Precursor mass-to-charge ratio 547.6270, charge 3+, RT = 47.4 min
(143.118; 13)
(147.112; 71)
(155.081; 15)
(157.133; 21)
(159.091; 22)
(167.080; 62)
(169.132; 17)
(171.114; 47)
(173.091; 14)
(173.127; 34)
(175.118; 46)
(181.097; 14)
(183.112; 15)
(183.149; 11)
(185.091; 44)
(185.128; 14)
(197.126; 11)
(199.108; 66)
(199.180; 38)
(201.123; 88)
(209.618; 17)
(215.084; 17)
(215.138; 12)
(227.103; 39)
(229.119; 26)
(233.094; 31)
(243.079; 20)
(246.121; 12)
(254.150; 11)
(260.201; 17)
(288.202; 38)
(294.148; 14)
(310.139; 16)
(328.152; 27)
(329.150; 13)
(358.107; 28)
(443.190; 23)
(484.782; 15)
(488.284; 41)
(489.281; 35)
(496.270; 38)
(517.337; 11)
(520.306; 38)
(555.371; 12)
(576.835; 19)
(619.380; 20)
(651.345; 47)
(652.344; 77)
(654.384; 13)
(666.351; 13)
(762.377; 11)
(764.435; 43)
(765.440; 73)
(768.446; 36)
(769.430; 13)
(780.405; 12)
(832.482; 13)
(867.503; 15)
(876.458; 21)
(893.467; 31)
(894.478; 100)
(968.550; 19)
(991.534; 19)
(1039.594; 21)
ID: EMDILATVNHGSIIK [secure]
Modified residues: none | Elemental formula: C71H121N19O23S | Calculated mass: 1639.8603 Da | Error: -0.7 ppm | Intensity explained: 19% | Backbone bonds with an ion: 9 of 14 | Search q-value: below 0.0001 | Source protein: Testis-specific serine/threonine-protein kinase 2 (TSSK2, Q96PF2) | Residues: 60-74 | Species: Homo sapiens | Residues the ladder does not order: E1-I4, G11-I13
Fragment annotation:
y1	147.112
a2	233.094
b2-H2O	243.079
y2	260.201
b3-H2O	358.107
y9++	484.782
y5	517.337
y10++	520.306
y11++	576.835
y6	654.384
y7	768.446
y8	867.503
y9	968.550
y10	1039.594

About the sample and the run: The material is from Homo sapiens. Experimental condition: material: spermatozoa; clinical group: healthy normozoospermic fertile. enzyme=trypsin. The instrument used was Q Exactive HF.